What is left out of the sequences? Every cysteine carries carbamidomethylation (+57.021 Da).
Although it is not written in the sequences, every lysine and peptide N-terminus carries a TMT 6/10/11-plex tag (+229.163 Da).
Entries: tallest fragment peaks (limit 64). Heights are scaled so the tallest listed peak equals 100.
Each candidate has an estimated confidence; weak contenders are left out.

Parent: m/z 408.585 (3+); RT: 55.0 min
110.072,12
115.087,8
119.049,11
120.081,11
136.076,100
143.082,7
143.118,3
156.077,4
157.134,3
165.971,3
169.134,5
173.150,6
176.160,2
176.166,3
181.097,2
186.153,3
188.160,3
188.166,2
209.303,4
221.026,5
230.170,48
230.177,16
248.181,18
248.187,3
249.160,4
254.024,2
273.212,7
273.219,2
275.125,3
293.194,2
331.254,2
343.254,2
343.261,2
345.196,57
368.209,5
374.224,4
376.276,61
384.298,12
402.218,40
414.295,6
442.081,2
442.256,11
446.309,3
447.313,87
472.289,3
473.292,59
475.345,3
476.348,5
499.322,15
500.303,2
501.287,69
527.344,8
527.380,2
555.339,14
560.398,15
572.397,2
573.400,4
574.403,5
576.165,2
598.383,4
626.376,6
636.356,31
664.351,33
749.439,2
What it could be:
1) AAEYIAK	0.80
2) another sequence or form	0.20
Precursor neutral mass: 1222.733 Da
Peak assignments: {"Imm-Y": 136.08, "cleaved tag": 230.17, "a1": 273.21, "y1": 376.28, "y2": 447.31, "a3": 473.29, "b3": 501.29, "y3": 560.40, "a4": 636.36, "b4": 664.35}

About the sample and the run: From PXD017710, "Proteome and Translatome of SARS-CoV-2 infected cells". Derived from Homo sapiens. Sample conditions: run type: fraction series; material: cells; fraction: 4. Digestion: trypsin. The measurements used Q Exactive HF as the mass spectrometer and HCD for fragmentation.